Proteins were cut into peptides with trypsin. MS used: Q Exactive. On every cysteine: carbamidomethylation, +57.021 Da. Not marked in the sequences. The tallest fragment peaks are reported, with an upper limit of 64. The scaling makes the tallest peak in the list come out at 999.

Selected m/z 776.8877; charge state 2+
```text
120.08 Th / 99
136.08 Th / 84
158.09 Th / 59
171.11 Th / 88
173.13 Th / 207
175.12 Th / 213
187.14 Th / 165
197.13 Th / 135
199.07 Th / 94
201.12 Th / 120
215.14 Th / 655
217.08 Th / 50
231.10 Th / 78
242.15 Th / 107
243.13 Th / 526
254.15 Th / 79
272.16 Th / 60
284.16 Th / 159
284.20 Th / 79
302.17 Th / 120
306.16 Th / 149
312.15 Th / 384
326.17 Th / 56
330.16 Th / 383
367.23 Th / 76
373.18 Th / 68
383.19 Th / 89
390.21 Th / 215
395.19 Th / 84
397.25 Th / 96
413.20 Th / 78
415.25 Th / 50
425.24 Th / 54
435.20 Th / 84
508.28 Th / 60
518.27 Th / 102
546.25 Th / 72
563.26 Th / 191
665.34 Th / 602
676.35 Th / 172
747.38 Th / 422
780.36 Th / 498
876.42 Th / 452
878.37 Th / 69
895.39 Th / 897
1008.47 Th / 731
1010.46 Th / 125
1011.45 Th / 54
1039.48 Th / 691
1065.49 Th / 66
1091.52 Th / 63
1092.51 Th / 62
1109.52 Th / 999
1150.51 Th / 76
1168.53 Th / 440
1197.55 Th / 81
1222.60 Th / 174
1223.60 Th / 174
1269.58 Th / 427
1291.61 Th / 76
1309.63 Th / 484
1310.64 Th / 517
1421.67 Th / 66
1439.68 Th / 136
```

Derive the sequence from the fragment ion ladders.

The 2+ precursor at m/z 776.8877 corresponds to a neutral mass of 1551.761 Da.

y series, read from the C-terminus, beginning at water plus a proton (19.018):
y1 175.12: +156.10 = R
y2 306.16: +131.04 = M
y3 435.20: +129.04 = E
y4 563.26: +128.06 = Q
y5 676.35: +113.09 = L/I
y6 747.38: +71.03 = A
y7 876.42: +129.04 = E
y8 1039.48: +163.06 = Y
y9 1168.53: +129.05 = E
y10 1269.58: +101.05 = T
y12 1439.68: +170.10 = a gap, perhaps A + V, or G + L/I
MH+ - last y ion: 113.09 = L/I

b ions in order from the N-terminus, measured from a proton (1.007):
b2 171.11: +170.10 = a gap, perhaps A + V, or G + L/I
b3 284.20: +113.09 = L/I

Across the two ladders, b 171.11 to the complement of y 1439.68: 57.01 = G

Peptide matched to the spectrum: LGLTEYEAIQEMR, computed mass 1551.760 Da. The steps do not tell L from I, so the letters chosen there are not shown by the ladders.

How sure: almost certain
Fragment ions:
* 175.12 = y1
* 306.16 = y2
* 435.20 = y3
* 563.26 = y4
* 676.35 = y5
* 747.38 = y6
* 876.42 = y7
* 1039.48 = y8
* 1168.53 = y9
* 1269.58 = y10
* 1439.68 = y12
* 171.11 = b2
* 284.20 = b3
* 158.09 = y1-NH3
* 1150.51 = y9-H2O
* 1421.67 = y12-H2O
* 367.23 = b4-H2O
* 254.15 = internal GLT-H2O
* 272.16 = internal GLT
* 136.08 = imm(Y)